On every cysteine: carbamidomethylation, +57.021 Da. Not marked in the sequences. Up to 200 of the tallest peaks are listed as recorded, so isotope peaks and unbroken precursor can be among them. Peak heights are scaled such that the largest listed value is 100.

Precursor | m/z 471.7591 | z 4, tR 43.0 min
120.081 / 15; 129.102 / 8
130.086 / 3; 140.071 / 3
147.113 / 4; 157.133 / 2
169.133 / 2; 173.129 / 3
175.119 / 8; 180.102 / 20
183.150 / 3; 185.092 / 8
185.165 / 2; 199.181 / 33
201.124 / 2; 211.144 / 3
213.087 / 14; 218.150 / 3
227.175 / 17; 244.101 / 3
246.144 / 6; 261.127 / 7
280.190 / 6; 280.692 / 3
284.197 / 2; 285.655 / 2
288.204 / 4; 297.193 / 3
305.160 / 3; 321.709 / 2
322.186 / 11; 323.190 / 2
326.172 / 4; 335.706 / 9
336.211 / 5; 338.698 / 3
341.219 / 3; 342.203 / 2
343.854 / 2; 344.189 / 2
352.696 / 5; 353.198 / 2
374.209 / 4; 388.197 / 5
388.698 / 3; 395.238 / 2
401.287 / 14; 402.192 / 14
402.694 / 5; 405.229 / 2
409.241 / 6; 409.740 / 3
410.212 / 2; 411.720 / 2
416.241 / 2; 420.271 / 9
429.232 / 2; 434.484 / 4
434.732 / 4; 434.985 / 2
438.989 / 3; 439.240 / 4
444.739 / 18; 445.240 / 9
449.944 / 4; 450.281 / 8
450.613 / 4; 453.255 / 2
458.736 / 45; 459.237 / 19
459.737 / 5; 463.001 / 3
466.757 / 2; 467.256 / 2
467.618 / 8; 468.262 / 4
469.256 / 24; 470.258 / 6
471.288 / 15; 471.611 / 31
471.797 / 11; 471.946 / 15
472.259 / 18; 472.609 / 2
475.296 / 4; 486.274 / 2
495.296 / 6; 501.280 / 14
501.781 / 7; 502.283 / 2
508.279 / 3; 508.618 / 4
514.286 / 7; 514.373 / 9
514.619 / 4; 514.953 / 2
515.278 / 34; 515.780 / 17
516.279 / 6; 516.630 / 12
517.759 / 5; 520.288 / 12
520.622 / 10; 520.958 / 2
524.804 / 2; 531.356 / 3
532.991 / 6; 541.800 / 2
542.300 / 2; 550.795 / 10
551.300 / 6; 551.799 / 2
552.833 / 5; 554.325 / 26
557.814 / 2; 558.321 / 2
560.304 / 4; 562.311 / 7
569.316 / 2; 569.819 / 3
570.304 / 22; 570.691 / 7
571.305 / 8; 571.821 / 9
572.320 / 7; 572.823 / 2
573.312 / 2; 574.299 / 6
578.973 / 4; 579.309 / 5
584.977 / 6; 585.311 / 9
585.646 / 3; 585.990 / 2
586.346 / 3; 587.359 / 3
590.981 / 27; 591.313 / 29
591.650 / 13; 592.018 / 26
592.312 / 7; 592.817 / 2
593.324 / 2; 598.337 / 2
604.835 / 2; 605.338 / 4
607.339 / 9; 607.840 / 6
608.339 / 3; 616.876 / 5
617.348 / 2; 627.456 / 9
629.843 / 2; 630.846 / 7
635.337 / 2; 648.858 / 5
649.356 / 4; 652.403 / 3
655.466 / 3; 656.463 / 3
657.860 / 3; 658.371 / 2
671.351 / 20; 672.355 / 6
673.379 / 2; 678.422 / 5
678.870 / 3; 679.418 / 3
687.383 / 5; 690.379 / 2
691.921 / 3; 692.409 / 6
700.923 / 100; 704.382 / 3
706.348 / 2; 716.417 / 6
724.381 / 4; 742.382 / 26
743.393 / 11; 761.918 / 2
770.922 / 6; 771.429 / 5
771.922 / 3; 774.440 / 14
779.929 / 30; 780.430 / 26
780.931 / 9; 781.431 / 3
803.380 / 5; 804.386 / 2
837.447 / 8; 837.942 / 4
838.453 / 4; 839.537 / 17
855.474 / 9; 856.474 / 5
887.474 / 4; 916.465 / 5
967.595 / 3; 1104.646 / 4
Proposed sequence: LPDPAREHLLATTFFR
Confidence in the match: very high, 99%
Other contenders: nothing close
Modified residues: none
Formula: C87H134N24O23
Share of listed intensity explained: 37%
Measured neutral mass: 1883.007 Da
Fragment ions: 458.736 [b8++]; 515.278 [b9++]; 779.929 [y13++]; 591.313 [y15+++ isotope]; 590.981 [y15+++]; 742.382 [y6+]; 780.430 [y13++ isotope]; 469.256 [y3+]; 570.304 [y4+]; 671.351 [y5+]; 459.237 [b8++ isotope]; 515.780 [b9++ isotope]; 120.081 [Imm-F]; 591.650 [y15+++ 2nd isotope]; 520.288 [y13+++]; 322.186 [y2+]; 520.622 [y13+++ isotope]; 780.931 [y13++ 2nd isotope]; 571.821 [b10++]; 855.474 [y7+]; 607.339 [b11++]; 571.305 [y4+ isotope]; 837.447 [y14++]; 175.119 [y1+]; 572.320 [b10++ isotope]; 672.355 [y5+ isotope]; 607.840 [b11++ isotope]; 770.922 [y13-H2O++]; 470.258 [y3+ isotope]; 516.279 [b9++ 2nd isotope]; 459.737 [b8++ 2nd isotope]; 648.858 [b12-H2O++]; 916.465 [b8+]; 771.429 [y13-H2O++ isotope]; 856.474 [y7+ isotope]; 837.942 [y14++ isotope]; 326.172 [b3+]; 724.381 [y6-H2O+]; 649.356 [b12-H2O++ isotope]; 305.160 [y2-NH3+]; 183.150 [a2+]; 608.339 [b11++ 2nd isotope]; 781.431 [y13++ 3rd isotope]; 211.144 [b2+]; 657.860 [b12++]; 704.382 [internal PAREHL]; 467.256 [parent-H2O++++]; 405.229 [b11+++]; 343.854 [b9+++]; 572.823 [b10++ 2nd isotope]; 344.189 [b9+++ isotope]; 520.958 [y13+++ 2nd isotope]; 323.190 [y2+ isotope]; 285.655 [y4++]; 598.337 [b11-H2O++]

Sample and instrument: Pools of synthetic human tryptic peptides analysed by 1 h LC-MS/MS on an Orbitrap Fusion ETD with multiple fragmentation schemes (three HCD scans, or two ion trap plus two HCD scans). Sample details: run type: standard. Peptides were fragmented with HCD. The sample consists of synthetic peptides.